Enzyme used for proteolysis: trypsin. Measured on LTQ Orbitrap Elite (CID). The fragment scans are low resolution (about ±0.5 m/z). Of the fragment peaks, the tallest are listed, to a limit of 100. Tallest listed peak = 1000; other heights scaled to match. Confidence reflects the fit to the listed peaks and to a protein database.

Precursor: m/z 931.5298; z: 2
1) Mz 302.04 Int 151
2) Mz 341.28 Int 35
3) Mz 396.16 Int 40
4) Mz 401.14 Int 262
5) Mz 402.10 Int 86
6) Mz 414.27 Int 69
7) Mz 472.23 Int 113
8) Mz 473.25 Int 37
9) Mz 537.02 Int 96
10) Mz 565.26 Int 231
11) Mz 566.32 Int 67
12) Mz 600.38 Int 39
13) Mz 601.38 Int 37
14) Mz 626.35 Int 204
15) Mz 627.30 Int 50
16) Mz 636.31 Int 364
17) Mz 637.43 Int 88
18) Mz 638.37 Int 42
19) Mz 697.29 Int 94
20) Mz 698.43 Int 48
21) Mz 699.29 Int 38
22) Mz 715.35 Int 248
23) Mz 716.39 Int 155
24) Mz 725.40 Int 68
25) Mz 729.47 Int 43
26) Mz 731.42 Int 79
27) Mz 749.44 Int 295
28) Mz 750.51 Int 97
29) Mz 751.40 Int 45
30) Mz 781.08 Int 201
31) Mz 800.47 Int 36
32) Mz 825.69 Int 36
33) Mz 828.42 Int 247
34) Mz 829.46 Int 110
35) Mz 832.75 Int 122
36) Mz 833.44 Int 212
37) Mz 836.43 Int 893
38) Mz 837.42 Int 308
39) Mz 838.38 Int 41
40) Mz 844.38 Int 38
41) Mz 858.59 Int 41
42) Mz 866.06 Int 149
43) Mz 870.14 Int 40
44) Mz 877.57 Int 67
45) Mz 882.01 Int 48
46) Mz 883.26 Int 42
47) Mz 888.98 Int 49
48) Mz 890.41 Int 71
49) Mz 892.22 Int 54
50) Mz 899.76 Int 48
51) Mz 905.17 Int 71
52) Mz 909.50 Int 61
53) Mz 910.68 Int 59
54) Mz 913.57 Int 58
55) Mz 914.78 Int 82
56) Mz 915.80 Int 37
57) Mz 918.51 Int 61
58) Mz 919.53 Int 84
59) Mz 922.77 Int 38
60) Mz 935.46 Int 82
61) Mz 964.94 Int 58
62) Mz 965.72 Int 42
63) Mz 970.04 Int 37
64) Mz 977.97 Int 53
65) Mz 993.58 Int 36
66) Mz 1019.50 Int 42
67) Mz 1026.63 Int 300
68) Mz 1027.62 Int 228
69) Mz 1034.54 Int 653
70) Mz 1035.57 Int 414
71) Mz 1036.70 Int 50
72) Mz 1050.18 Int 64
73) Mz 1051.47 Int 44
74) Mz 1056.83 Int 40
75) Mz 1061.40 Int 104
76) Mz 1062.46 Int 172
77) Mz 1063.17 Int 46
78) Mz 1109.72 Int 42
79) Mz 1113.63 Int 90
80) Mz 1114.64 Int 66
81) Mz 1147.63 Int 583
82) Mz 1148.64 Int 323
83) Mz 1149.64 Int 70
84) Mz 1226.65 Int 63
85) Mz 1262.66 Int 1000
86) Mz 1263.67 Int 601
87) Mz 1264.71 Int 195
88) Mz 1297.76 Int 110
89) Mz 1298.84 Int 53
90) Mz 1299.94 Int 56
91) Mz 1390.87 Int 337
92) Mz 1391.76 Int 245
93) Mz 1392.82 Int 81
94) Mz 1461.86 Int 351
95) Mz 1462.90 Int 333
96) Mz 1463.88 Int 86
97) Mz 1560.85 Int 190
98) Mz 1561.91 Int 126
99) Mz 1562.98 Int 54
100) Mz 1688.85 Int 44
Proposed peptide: MK[Acetyl]VAKDLVVSLAYQVR
Match probability: 99%
Close rivals: none close
Calculated monoisotopic mass: 1861.0495 Da
Precursor error: -2.4 ppm
Bond coverage: 12 of 15
Observed mass: 1861.045 Da
Order not fixed by the main ion series: Y13-R16
Assigned peaks:
1262.66 y11
836.43 y7
1034.54 y9
1263.67 y11 iso1
1147.63 y10
1035.57 y9 iso1
636.31 y5
1461.86 y13
1390.87 y12
1462.90 y13 iso1
1148.64 y10 iso1
837.42 y7 iso1
1026.63 b9
749.44 y6
401.14 b3
715.35 b6
828.42 b7
1391.76 y12 iso1
565.26 y4
1027.62 b9 iso1
781.08 y14++
1560.85 y14
302.04 b2
866.06 y15++
1561.91 y14 iso1
472.23 b4
1297.76 b12
829.46 b7 iso1
750.51 y6 iso1
697.29 b6-H2O
1113.63 b10
637.43 y5 iso1
935.46 y8
566.32 y4 iso1
1114.64 b10 iso1
1226.65 b11
909.50 b8-H2O
918.51 y8-NH3
1298.84 b12 iso1
600.38 b5
473.25 b4 iso1
800.47 a7